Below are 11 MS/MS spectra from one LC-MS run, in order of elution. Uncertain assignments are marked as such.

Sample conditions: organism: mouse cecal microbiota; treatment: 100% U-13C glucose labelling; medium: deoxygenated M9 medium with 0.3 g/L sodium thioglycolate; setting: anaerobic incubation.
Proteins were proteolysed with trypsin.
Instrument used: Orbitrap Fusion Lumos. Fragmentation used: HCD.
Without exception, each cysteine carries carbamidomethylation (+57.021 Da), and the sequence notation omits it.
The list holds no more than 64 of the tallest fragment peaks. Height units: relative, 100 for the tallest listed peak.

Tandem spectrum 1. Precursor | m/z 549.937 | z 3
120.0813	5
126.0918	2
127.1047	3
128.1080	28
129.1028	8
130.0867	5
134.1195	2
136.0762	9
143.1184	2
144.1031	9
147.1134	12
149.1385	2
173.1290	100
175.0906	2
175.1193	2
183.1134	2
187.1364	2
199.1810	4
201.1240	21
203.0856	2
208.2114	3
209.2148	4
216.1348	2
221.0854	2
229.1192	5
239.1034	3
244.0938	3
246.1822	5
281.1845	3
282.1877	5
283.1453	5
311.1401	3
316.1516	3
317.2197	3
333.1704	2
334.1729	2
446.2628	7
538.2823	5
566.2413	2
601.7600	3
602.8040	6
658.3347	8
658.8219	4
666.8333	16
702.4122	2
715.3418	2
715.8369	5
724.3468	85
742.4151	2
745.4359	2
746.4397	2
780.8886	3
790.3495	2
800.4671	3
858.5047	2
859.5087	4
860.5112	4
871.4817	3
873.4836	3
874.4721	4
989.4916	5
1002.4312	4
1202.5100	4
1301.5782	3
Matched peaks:
y_1+ +K	147.1134
y_2+ +V	246.1822
y_3+ +A	317.2197
y_4+ +E	446.2628
y_9++	538.2823
y_10++ +E	602.8040
y_11++ +Q	666.8333
y_12++ +D	724.3468
y_13++ +L	780.8886
b_2+ +SL	201.1240
b_3+ +D	316.1516
y_1-H2O+	129.1028
y_1-NH3+	130.0867
y_12-H2O++	715.3418
y_12-NH3++	715.8369
b_2-H2O+	183.1134
a_2+	173.1290
internal LD	229.1192
internal DQ	244.0938
Imm-F	120.0813
Best match: SLDQENRFPDEAVK [0.99]
Molecular formula: C70H110N20O26
Calculated mass: 1646.7900 Da
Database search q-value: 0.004

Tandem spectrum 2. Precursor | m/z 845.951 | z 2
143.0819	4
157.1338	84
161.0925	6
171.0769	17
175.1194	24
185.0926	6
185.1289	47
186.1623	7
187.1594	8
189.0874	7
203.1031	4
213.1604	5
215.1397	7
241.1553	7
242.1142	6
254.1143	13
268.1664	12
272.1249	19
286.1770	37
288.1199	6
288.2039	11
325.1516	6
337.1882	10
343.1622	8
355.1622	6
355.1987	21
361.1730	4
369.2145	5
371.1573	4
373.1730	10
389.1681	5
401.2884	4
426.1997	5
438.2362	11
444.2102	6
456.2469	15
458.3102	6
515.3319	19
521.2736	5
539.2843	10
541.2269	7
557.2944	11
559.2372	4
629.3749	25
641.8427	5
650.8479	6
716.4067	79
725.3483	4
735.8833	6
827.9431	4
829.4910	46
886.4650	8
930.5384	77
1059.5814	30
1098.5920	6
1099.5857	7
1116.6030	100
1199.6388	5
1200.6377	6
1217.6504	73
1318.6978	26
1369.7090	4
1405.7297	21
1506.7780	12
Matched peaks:
y_1+ +R	175.1194
y_2+ +I	288.2039
y_3+ +L	401.2884
y_4+ +G	458.3102
y_5+ +G	515.3319
y_6+ +N	629.3749
y_7+ +S	716.4067
y_8+ +L	829.4910
b_2+ +AI	185.1289
b_3+ +T	286.1770
b_3-H2O+	268.1664
a_2+	157.1338
internal TGE	288.1199
internal TTGE	389.1681
Best match: AITATTGEN[Deamidated]LSNGGLIR at M+2 [0.75]; alternatively AITATTGENLSNGGLIR at M+3 [0.15]
The extra dalton could be deamidation or an isotope peak.

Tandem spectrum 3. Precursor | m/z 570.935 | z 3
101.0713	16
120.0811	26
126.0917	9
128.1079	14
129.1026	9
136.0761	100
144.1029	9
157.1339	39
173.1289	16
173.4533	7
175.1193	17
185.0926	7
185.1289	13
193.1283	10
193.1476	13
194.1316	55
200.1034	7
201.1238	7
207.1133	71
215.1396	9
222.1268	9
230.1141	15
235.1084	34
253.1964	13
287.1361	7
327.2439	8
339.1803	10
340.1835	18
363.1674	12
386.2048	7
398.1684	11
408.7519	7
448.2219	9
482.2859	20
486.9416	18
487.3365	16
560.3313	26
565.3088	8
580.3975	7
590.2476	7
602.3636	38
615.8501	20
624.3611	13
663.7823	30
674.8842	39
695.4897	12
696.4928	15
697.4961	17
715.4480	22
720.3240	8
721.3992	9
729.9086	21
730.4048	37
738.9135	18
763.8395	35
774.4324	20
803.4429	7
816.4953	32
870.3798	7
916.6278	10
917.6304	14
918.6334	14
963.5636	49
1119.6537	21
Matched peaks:
y_1+ +R	175.1193
y_7+	870.3798
y_10++ +GDH	590.2476
y_11++ +F	663.7823
y_12++ +I	720.3240
y_13++ +S	763.8395
b_2+ +AL	185.1289
a_2+	157.1339
Imm-F	120.0811
Imm-Y	136.0761
Best match: ALSIFGDHSDVYACR [0.85]
Molecular formula: C74H111N21O24S
Calculated mass: 1709.7832 Da
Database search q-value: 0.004

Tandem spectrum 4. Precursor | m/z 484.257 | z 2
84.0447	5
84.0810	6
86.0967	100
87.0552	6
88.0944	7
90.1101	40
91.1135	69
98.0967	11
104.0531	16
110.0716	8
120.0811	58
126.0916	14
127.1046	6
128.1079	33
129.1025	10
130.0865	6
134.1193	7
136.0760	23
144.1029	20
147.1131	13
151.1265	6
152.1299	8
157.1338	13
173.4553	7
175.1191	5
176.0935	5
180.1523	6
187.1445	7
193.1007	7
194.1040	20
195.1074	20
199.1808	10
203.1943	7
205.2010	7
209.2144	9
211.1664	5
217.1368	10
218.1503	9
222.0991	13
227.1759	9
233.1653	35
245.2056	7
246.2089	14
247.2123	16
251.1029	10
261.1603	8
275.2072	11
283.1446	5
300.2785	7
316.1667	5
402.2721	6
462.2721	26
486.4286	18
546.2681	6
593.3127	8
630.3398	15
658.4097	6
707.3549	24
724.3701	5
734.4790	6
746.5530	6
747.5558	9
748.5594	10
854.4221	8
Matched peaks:
y_1+ +K	147.1131
y_2+ +A	218.1503
y_4+ +PF	462.2721
y_5+ +M	593.3127
y_6+ +N	707.3549
y_7+ +F	854.4221
b_2+ +LF	261.1603
y_1-H2O+	129.1025
y_1-NH3+	130.0865
a_2+	233.1653
internal PFA	316.1667
Imm-K-NH3	84.0810
Imm-L/I	86.0967
Imm-N	87.0552
Imm-M	104.0531
Imm-F	120.0811
Best match: LFNMPFAK [0.90]
Molecular formula: C47H70N10O10S
Calculated mass: 966.4997 Da
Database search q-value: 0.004

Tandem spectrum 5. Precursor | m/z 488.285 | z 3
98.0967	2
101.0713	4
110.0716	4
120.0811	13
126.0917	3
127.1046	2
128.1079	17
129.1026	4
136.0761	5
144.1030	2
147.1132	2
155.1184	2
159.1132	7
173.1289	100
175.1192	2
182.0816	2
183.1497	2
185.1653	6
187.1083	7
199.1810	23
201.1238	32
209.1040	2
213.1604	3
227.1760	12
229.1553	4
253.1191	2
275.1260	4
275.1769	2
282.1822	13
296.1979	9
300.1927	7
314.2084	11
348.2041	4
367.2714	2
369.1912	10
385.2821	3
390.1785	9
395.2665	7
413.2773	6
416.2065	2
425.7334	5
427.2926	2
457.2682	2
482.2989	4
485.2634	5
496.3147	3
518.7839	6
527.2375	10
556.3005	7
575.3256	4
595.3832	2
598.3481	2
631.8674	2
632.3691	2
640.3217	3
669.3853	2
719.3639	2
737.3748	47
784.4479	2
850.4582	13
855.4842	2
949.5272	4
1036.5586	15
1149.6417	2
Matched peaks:
y_1+ +Y	182.0816
y_2+ +A	253.1191
y_3+ +H	390.1785
y_4+ +H	527.2375
y_5+ +I	640.3217
y_6+ +P	737.3748
y_6++	369.1912
y_7+ +L	850.4582
y_7++	425.7334
y_8+ +V	949.5272
y_11++ +VLT	631.8674
b_2+ +TV	201.1238
b_3+ +V	300.1927
b_4+ +L	413.2773
b_3-H2O+	282.1822
b_4-H2O+	395.2665
b_5-H2O+	496.3147
b_6-H2O+	595.3832
a_2+	173.1289
a_4+	385.2821
internal VL-CO	185.1653
internal HA	209.1040
internal VL	213.1604
internal HH	275.1260
internal VLT-H2O	296.1979
internal VLT	314.2084
internal PIH	348.2041
internal LTVL	427.2926
internal PIHH	485.2634
internal PIHHA	556.3005
Imm-H	110.0716
Imm-Y	136.0761
y_11++ isotope	632.3691
Best match: TVVLTVLPIHHAY [0.99]
Molecular formula: C70H111N17O17
Calculated mass: 1461.8344 Da
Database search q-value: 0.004

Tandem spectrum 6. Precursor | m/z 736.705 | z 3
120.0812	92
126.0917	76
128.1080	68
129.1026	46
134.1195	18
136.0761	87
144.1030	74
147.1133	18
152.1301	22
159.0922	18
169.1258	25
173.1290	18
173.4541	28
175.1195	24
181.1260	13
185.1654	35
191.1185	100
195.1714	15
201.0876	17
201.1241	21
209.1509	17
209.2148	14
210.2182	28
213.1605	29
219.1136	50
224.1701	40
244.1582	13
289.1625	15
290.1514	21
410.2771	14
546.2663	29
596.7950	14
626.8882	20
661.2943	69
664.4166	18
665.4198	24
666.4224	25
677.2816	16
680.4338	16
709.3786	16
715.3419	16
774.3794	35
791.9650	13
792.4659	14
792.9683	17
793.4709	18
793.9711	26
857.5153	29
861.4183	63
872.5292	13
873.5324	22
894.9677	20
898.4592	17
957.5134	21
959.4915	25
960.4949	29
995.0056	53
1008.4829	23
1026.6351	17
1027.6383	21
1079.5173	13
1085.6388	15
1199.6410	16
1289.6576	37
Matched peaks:
y_1+ +R	175.1195
y_2+ +N	289.1625
y_4+ +QE	546.2663
y_5+ +D	661.2943
y_6+ +L	774.3794
y_7+ +S	861.4183
y_8+ +F	1008.4829
y_9+ +A	1079.5173
y_11+ +PI	1289.6576
y_12++ +K	709.3786
y_15++ +EEI	894.9677
y_16++ +E	959.4915
y_17++ +A	995.0056
b_2+ +AF	219.1136
b_3+ +A	290.1514
b_6+ +EEE	677.2816
b_11+	1199.6410
a_2+	191.1185
internal KPIA	410.2771
Imm-F	120.0812
Best match: AFAEEEIKPIAFSLDQENR at M+1 [0.99]
Molecular formula: C98H151N25O33
Calculated mass: 2206.0906 Da
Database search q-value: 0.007

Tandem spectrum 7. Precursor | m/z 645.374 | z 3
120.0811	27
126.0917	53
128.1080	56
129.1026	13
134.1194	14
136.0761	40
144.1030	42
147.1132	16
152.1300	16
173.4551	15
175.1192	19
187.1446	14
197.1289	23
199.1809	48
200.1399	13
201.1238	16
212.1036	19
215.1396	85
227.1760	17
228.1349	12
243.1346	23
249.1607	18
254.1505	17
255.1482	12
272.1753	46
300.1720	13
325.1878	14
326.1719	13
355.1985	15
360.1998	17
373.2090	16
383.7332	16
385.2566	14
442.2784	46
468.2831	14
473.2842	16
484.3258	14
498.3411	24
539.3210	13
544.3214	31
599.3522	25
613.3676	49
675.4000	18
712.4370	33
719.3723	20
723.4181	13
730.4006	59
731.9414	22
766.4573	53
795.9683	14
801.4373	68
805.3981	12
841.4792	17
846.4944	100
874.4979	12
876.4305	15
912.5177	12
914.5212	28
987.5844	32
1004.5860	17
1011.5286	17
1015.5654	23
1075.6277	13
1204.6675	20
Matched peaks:
y_1+ +R	175.1192
y_2+ +P	272.1753
y_3+ +I	385.2566
y_4+ +L	498.3411
y_5+ +D	613.3676
y_6+ +V	712.4370
y_7+ +E	841.4792
y_8+ +A	912.5177
y_12++	675.4000
y_13++ +I	731.9414
y_14++ +Q	795.9683
y_2-NH3+	255.1482
a_2+	201.1238
Best match: DINQIRPLAAEVDLIPR at M+1 [0.90]
Molecular formula: C85H145N25O26
Calculated mass: 1932.0793 Da
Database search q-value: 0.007

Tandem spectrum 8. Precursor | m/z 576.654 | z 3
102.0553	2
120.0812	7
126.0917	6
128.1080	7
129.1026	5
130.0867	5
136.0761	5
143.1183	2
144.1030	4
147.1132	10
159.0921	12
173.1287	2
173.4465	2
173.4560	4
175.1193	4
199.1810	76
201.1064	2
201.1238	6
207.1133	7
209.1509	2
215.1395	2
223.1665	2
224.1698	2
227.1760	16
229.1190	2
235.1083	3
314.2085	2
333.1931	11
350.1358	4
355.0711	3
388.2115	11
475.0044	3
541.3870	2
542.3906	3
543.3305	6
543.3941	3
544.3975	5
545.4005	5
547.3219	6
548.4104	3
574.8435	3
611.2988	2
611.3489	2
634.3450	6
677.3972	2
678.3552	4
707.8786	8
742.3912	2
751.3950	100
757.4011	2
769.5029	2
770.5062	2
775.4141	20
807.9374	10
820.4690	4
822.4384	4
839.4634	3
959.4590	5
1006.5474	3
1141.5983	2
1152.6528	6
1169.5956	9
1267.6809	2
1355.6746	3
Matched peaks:
y_1+ +R	175.1193
y_5+	547.3219
y_6+ +M	678.3552
y_7+ +P	775.4141
y_7++	388.2115
b_6+	611.3489
y_7-H2O+	757.4011
Imm-E	102.0553
Best match: INNVGLIEVPMGTTLR at M+1 [0.55]; alternatively IN[Deamidated]NVGLIEVPMGTTLR [0.05]; alternatively LISALERVEAELQEK [0.05]

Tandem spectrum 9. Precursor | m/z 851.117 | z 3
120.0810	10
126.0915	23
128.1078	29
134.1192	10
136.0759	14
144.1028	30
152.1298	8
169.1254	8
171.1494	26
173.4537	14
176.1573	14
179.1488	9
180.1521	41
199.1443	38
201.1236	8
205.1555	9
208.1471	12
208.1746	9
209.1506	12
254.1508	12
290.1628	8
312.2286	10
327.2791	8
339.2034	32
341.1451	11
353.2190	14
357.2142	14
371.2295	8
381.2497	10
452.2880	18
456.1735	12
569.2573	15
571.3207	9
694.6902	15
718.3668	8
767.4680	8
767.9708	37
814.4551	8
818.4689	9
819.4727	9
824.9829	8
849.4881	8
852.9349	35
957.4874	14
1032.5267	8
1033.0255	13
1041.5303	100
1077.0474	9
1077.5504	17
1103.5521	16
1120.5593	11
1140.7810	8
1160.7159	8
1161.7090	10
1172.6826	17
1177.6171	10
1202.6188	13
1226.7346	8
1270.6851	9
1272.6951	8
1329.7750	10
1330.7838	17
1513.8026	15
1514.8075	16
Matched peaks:
y_9+	1103.5521
y_10+ +V	1202.6188
y_13+ +PTI	1513.8026
y_17++	957.4874
y_19++ +PA	1041.5303
y_20++ +A	1077.0474
y_21++ +S	1120.5593
b_2+ +VV	199.1443
b_3+ +I	312.2286
y_19-H2O++	1032.5267
y_19-NH3++	1033.0255
b_4-H2O+	381.2497
b_5-H2O+	452.2880
a_2+	171.1494
internal PAGN[Deamidated]	341.1451
internal VISA	371.2295
internal PAGN[Deamidated]D	456.1735
internal PAGN[Deamidated]DL	569.2573
Imm-F	120.0810
y_20++ isotope	1077.5504
y_13+ isotope	1514.8075
Best match: VVISAPAGN[Deamidated]DLPTIVFNTNHETLK [0.85]
Molecular formula: C114H183N29O37
Calculated mass: 2550.3330 Da
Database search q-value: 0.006

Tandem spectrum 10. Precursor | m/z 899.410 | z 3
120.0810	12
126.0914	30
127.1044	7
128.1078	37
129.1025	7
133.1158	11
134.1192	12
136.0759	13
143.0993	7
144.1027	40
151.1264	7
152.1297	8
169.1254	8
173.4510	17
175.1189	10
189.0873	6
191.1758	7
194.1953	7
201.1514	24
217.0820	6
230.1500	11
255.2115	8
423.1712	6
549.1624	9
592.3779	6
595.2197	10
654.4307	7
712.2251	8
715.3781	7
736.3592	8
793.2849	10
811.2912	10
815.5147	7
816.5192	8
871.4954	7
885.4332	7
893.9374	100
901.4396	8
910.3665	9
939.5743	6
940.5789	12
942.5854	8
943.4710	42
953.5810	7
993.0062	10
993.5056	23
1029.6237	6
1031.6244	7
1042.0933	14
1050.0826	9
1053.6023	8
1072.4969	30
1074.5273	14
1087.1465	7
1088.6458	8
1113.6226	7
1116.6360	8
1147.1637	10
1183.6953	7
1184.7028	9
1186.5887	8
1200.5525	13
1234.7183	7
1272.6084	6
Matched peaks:
y_1+ +R	175.1189
y_8+	1072.4969
y_10+ +GA	1200.5525
y_13++ +TGL	736.3592
y_16++ +PAF	893.9374
y_17++ +V	943.4710
y_18++ +V	993.0062
y_19++ +Y	1074.5273
b_2+ +DT	217.0820
b_5+ +N[Deamidated]GC	549.1624
b_6+ +Y	712.2251
b_7+ +V	811.2912
b_8+ +V	910.3665
y_16-NH3++	885.4332
b_7-H2O+	793.2849
a_2+	189.0873
internal CYV	423.1712
Imm-F	120.0810
Imm-Y	136.0759
y_18++ isotope	993.5056
Best match: DTN[Deamidated]GCYVVPAFTGLGAPHWDQYAR [0.90]
Molecular formula: C121H170N32O37S
Calculated mass: 2695.2125 Da
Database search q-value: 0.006

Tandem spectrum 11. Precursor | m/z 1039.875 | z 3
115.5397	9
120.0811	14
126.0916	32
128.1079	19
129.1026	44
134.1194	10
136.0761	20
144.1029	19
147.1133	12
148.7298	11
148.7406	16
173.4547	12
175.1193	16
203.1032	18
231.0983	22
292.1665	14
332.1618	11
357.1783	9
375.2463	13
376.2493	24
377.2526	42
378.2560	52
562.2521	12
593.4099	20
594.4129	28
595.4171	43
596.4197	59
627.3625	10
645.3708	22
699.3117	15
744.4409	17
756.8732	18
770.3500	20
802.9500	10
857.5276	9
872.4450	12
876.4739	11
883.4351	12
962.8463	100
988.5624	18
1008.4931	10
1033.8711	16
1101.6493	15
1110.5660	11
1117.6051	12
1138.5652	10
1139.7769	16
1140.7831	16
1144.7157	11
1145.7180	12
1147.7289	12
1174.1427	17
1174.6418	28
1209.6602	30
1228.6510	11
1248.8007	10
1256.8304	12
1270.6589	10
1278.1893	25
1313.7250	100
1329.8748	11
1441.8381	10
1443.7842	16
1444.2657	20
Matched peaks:
y_1+ +R	175.1193
y_7+	645.3708
y_8+ +V	744.4409
y_9+ +L	857.5276
y_10+ +M	988.5624
y_11+ +I	1101.6493
y_13+ +PD	1313.7250
y_14+ +K	1441.8381
y_15++ +Y	802.9500
y_21++	1117.6051
y_22++ +L	1174.1427
y_23++ +A	1209.6602
y_24++ +H	1278.1893
y_27+++ +PYA	962.8463
b_2+ +TE	231.0983
b_5+ +PYA	562.2521
b_6+ +H	699.3117
b_7+ +A	770.3500
b_8+ +L	883.4351
b_14++	756.8732
b_18++	1008.4931
y_7-H2O+	627.3625
b_11-H2O+	1138.5652
a_2+	203.1032
parent-NH3+++	1033.8711
internal PYA	332.1618
internal INE	357.1783
Imm-Y	136.0761
y_22++ isotope	1174.6418
Best match: TEPYAHALSSVINEYKPDIMLVGATAIGR at M+1 [0.99]
Molecular formula: C139H222N36O43S
Calculated mass: 3115.6012 Da
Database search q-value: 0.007